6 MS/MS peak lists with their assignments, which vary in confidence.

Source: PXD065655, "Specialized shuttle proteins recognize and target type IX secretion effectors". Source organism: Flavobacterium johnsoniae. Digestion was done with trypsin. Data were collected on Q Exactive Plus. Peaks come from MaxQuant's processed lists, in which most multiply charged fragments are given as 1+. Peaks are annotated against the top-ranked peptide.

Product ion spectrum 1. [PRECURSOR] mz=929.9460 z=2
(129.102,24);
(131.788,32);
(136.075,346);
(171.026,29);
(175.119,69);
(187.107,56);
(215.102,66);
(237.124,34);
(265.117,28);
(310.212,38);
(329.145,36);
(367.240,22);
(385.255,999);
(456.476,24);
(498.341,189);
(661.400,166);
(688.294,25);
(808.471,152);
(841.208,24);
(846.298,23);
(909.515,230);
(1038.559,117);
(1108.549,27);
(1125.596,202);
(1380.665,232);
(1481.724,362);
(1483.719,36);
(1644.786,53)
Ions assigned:
ion	m/z
Y immonium	136.075
y1	175.119
a2	187.107
b2	215.102
internal YT-CO	237.124
internal YT	265.117
y3	385.255
y4	498.341
y5	661.400
y6	808.471
y7	909.515
y8	1038.559
y9	1125.596
y12	1380.665
y13	1481.724
y14	1644.786
Putative IDs:
* VDYTD(-h2o)GTSETFYIPLR (prob. 60%)
* VDYTDGT(-h2o)SETFYIPLR (prob. 25%)

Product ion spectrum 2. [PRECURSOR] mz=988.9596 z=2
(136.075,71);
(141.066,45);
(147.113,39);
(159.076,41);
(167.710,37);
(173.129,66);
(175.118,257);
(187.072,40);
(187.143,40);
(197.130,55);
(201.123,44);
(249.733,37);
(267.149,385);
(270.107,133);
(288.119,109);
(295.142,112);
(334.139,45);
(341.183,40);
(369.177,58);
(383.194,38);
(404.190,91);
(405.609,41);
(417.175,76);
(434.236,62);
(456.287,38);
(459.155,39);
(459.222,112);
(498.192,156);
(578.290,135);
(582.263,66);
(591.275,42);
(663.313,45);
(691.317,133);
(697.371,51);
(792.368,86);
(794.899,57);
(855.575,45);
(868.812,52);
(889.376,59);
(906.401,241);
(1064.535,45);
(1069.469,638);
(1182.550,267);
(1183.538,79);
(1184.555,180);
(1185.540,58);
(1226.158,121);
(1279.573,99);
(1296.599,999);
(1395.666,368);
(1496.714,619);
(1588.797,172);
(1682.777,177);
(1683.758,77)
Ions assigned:
ion	m/z
Y immonium	136.075
internal N(deam)A-CO	159.076
internal TV-CO	173.129
y1	175.118
internal N(deam)A	187.072
internal TV	201.123
a2	267.149
internal N(deam)AT-H2O	270.107
internal N(deam)AT	288.119
b2	295.142
internal FN(deam)A	334.139
y3	404.190
b5	582.263
b6-H2O	663.313
y5	691.317
y6	792.368
y7-NH3	889.376
y7	906.401
y8	1069.469
y9	1182.550
b10	1185.540
y10-NH3	1279.573
y10	1296.599
y11	1395.666
y12	1496.714
y14	1682.777
Putative IDs:
* FFN(deam)ATVNLYNTTWNDR (prob. 95%)
Elemental formula: C90H125N23O28
Theoretical neutral mass: 1975.9064 Da
Share of listed intensity explained: 73%
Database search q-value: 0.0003
Order taken from the database: N3-A4, T12-W13, N14-D15

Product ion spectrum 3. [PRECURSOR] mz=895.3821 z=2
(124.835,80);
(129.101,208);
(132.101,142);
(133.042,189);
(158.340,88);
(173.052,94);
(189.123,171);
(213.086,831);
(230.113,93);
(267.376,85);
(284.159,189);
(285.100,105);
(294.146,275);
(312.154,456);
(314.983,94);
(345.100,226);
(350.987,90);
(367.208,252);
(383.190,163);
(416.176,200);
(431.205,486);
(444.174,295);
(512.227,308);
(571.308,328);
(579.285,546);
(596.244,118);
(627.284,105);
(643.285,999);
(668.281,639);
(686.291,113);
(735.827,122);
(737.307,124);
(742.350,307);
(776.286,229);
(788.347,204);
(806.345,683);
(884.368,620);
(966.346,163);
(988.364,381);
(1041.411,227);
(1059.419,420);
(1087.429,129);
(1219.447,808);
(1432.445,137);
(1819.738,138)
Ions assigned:
ion	m/z
y1	132.101
C(cam) immonium	133.042
b2	173.052
y2	189.123
internal PDV	312.154
b4	345.100
internal PDVA	383.190
a5	416.176
b5	444.174
y6	571.308
b11-H2O	1041.411
b11	1059.419
b12	1219.447
Putative IDs:
* DGDGVADKDDAC(cam)PDVAGL (prob. 90%)
Elemental formula: C71H112N20O32S
Theoretical neutral mass: 1788.7472 Da
Share of listed intensity explained: 29%
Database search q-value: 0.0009
Peptide ends: one end was not made by the enzyme
Order taken from the database: D1-G2, D3-G4, A6-A11, P13-A16

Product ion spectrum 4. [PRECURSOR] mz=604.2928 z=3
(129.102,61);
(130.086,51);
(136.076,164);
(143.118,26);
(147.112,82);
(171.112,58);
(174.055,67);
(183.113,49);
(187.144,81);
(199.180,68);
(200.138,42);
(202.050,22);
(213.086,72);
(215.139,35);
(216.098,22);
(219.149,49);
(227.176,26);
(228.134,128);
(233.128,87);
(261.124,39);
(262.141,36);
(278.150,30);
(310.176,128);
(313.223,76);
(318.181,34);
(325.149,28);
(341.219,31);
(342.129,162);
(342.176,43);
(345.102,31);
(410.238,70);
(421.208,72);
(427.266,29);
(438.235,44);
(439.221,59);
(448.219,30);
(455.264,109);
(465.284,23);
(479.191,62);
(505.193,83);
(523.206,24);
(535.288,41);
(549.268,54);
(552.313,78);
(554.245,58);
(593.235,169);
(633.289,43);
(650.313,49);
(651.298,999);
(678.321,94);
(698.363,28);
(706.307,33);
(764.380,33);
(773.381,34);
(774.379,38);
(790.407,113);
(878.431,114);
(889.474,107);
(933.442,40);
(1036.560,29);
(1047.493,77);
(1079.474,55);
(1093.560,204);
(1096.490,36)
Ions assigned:
ion	m/z
y1-H2O	129.102
y1-NH3	130.086
Y immonium	136.076
a2	143.118
y1	147.112
b2	171.112
a3	200.138
internal PD	213.086
b3	228.134
internal PY-CO	233.128
internal PY	261.124
y2	310.176
a4	313.223
b4	341.219
internal PDE	342.129
internal GGLN	342.176
y3-H2O	421.208
a5	427.266
b5-NH3	438.235
y3	439.221
b5	455.264
internal PYW(diox)	479.191
internal PDEY	505.193
b6-NH3	535.288
b6	552.313
y4	554.245
internal NPYW(diox)	593.235
y5-H2O	633.289
y5	651.298
b7-NH3	698.363
y6	764.380
y7	878.431
b8	933.442
b9	1047.493
y8-NH3	1079.474
y8	1096.490
Putative IDs:
* LGGLNPYW(diox)NIPDEYK (prob. 90%)
Elemental formula: C84H119N19O26
Theoretical neutral mass: 1809.8574 Da
Share of listed intensity explained: 70%
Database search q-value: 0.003
Order taken from the database: L1-G2

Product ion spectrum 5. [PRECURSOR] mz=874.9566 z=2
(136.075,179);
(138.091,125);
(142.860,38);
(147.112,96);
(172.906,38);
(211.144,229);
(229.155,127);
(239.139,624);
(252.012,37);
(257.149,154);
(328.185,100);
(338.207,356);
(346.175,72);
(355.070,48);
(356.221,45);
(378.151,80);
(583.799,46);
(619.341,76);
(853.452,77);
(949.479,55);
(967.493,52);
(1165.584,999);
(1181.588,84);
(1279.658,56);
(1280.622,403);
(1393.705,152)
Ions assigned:
ion	m/z
Y immonium	136.075
y1	147.112
a2	229.155
b2-H2O	239.139
b2	257.149
internal VLD	328.185
b3-H2O	338.207
b3	356.221
y6	619.341
y8	853.452
y9-H2O	949.479
b9	967.493
y11	1165.584
y12	1280.622
y13	1393.705
Putative IDs:
* (ac)-TLVLDPTNAYASQSVK (prob. 80%)

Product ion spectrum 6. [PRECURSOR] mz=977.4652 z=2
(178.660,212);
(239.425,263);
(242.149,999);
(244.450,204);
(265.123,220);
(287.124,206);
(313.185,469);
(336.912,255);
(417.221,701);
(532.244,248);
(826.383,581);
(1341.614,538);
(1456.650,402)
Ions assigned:
ion	m/z
b2	242.149
b3	313.185
y4	417.221
y5	532.244
y7	826.383
y13	1341.614
Putative IDs:
* IQAWNNGTGSVFFN(deam)GANR (prob. 90%)
Elemental formula: C86H124N26O27
Theoretical neutral mass: 1952.9129 Da
Share of listed intensity explained: 67%
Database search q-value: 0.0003
Order taken from the database: I1-Q2, W4-N5, N6-V11, G15-R18